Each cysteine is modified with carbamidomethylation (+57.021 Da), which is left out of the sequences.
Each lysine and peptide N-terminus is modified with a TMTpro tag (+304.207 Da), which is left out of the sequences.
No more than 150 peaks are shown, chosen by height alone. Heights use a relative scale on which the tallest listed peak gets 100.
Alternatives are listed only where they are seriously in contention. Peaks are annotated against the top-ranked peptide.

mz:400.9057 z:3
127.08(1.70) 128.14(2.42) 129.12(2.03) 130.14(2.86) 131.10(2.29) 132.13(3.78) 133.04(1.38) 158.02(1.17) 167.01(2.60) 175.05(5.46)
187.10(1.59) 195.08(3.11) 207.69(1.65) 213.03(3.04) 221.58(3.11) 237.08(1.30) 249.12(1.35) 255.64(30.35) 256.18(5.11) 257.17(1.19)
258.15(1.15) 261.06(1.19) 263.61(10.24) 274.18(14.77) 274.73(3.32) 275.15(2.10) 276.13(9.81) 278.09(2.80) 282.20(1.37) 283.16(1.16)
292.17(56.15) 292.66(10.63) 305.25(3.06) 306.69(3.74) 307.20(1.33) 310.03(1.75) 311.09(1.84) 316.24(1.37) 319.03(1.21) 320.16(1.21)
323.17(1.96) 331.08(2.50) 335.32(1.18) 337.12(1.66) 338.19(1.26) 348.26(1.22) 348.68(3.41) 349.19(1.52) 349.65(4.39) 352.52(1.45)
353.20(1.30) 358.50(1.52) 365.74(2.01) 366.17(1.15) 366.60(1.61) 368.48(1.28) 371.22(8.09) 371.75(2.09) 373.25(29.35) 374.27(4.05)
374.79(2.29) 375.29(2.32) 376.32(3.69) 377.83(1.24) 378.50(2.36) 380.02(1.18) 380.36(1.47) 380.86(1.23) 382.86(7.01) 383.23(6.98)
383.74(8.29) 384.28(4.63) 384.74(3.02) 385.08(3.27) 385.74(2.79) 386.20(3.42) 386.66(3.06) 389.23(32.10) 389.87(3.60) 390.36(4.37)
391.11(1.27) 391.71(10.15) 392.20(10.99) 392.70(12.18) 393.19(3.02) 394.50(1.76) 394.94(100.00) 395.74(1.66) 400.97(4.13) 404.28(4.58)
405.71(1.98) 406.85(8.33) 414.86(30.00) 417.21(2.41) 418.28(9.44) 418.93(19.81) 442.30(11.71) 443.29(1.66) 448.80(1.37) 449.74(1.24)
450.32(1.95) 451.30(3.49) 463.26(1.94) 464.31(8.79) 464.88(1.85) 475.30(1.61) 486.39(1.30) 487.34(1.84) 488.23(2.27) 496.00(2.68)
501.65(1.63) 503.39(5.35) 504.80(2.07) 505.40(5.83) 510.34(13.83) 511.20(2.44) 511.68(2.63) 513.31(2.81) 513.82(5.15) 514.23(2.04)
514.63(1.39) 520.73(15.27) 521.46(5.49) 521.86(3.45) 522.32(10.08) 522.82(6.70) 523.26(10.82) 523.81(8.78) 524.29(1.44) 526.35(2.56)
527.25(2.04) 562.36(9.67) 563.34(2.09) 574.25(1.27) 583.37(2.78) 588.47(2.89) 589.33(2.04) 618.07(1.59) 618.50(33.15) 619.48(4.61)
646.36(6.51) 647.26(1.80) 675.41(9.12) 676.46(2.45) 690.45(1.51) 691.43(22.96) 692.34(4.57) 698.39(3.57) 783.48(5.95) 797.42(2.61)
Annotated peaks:
  175.05 y1
  255.64 y4^2+
  274.18 y2
  373.25 y3
  374.27 y3 iso1
  392.70 y7^2+
  394.94 prec-H2O^3+
  414.86 b5^2+
  418.28 b1
  464.31 b6^2+
  510.34 y4
  511.20 y4 iso1
  562.36 b3
  563.34 b3 iso1
  691.43 b4
  692.34 b4 iso1
  783.48 y7
Best match: LSGEHVVR - 99%
Chemical formula: C46[13C]7H90N14[15N]2O15
Monoisotopic mass: 1199.6947 Da
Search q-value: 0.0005
From protein: UDP-glucose 4-epimerase (KY5_0698, A0A291Q2K6)
Position in protein: 162-169
Precursor neutral mass: 1199.695 Da

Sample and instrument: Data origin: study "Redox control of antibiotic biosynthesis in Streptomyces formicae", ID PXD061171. Species of origin: Streptomyces formicae. Sample details: material: whole-cell biomass; medium: SFM agar; time: 5 days growth. Enzyme used for proteolysis: trypsin. Mass spectrometer Orbitrap Eclipse, fragmentation CID. Fragment tolerance: 0.5 m/z.